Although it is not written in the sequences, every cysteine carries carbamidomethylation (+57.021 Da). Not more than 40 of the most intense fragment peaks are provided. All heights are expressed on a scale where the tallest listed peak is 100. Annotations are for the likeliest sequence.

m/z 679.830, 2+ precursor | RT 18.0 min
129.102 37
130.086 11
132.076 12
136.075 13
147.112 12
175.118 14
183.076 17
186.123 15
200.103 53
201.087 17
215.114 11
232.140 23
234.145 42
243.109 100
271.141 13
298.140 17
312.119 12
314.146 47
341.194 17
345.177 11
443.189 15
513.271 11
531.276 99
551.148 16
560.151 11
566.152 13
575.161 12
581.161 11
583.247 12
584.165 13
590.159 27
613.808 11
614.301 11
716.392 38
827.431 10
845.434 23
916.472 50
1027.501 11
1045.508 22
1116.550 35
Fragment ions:
243.109,b(2)
531.276,y(5)
200.103,int QA
916.472,y(9)
314.146,b(3)
234.145,y(2)
716.392,y(7)
129.102,y(1)-H2O
1116.550,y(11)
845.434,y(8)
1045.508,y(10)
201.087,int AE
183.076,int AE-H2O
298.140,int PAE
443.189,b(4)
186.123,int GK
147.112,y(1)
130.086,y(1)-NH3
1027.501,y(10)-H2O
215.114,a(2)
345.177,y(3)-H2O
614.301,y(12)-NH3^2
613.808,y(12)-H2O^2
827.431,y(8)-H2O
Rank 1: (carb)-AQAEAEGKPAESK 90%
Molecular formula: C55H91N17O23 | Monoisotopic mass: 1357.6474 Da | Measured neutral mass: 1357.645 Da | Residues whose order the peaks leave open: A1-Q2, G7-K8, P9-E11

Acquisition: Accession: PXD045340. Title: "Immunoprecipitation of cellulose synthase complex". The biological source of the sample is Arabidopsis thaliana. The sample: material: seedlings; genotype: expressing LTi6b-GFP; treatment: control bait LTi6b-GFP; time: 10 days old; extract: GFP-Trap immunoprecipitation, on-bead trypsin digest. The enzyme used for digestion was trypsin. Fragmentation by HCD; spectra measured on Q Exactive.